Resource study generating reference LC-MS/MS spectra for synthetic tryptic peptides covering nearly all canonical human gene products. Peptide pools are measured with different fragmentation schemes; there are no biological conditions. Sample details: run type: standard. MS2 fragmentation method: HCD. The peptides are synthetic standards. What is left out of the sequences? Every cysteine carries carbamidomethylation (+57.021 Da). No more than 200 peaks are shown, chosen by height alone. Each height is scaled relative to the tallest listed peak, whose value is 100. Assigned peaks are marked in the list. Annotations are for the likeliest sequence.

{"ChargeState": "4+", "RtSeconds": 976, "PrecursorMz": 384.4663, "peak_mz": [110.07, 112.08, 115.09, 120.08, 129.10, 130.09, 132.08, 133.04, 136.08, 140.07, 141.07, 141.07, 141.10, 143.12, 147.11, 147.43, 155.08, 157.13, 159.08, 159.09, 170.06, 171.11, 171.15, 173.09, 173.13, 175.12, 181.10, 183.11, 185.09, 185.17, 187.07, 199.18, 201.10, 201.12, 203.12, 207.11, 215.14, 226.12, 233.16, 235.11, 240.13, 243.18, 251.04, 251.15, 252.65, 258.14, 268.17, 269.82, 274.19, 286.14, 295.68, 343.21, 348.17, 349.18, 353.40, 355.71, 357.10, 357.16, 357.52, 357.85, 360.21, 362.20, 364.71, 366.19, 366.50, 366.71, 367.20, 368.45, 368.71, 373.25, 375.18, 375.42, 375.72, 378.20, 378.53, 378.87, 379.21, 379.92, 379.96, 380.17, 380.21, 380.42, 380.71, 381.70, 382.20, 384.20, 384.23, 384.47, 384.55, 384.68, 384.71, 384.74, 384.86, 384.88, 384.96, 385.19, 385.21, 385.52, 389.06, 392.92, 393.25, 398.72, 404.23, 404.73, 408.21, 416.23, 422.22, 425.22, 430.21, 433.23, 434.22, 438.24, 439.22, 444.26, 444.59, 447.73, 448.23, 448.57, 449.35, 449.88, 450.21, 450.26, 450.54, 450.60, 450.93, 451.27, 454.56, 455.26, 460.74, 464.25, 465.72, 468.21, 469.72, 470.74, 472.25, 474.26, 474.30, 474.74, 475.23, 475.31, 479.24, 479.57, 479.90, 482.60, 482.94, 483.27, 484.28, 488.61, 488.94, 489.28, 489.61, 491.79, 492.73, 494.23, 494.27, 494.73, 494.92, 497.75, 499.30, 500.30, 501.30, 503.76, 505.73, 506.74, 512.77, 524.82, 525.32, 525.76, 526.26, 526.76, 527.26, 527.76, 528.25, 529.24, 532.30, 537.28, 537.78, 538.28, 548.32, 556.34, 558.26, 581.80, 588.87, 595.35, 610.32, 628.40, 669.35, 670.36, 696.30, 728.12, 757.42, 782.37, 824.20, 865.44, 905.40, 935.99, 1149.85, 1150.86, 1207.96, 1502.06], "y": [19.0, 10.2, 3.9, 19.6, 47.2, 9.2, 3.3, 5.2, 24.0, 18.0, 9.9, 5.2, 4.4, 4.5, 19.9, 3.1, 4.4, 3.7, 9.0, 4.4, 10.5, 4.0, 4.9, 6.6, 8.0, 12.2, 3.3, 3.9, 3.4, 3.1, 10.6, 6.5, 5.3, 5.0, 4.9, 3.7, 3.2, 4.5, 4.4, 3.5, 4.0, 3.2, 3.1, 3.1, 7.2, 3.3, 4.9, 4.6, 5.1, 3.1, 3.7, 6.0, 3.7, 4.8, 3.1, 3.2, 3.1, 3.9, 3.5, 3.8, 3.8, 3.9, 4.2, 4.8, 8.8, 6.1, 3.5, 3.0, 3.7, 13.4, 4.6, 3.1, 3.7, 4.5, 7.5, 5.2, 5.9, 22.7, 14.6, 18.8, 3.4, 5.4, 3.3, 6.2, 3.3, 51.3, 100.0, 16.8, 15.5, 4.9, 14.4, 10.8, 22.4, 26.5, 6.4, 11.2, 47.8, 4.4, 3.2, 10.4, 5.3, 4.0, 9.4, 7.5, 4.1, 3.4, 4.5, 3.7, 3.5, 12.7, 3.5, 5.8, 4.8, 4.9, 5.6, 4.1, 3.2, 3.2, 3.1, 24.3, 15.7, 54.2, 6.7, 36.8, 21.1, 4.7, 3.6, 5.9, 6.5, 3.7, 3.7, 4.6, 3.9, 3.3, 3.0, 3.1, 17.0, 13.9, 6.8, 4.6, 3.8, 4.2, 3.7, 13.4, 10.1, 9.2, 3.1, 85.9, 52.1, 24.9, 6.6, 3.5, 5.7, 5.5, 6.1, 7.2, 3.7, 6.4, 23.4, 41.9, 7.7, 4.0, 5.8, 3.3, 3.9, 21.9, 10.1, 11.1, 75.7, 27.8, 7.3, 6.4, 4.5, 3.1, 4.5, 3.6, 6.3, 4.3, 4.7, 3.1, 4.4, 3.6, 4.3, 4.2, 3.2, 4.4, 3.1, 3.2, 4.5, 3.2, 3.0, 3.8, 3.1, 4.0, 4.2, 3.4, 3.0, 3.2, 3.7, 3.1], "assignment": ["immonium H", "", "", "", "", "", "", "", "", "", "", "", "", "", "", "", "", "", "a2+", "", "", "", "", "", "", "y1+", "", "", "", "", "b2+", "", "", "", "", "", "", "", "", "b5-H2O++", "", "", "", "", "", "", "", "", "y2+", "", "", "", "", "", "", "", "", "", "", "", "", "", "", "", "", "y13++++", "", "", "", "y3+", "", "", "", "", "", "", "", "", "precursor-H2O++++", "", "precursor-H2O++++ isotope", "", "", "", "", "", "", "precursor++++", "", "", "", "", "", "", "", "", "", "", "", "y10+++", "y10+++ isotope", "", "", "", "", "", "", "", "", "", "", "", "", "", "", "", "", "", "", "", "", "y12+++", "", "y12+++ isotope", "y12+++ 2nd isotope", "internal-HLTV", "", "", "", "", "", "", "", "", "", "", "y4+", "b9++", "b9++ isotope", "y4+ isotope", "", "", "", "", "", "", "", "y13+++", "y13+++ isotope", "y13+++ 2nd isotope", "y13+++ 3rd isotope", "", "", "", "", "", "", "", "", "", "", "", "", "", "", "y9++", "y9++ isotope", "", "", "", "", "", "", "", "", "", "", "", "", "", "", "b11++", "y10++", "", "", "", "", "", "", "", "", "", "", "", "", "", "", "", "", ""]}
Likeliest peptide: ADGDKPRAHLTVVR
Est. probability: 99%
Other contenders: nothing close
Mods: none | Monoisotopic mass: 1533.8376 Da | Mass error: -1.0 ppm | Matched intensity: 26% | Bond coverage: 9 of 13 | Residues whose order the peaks leave open: G3-D4, P6-H9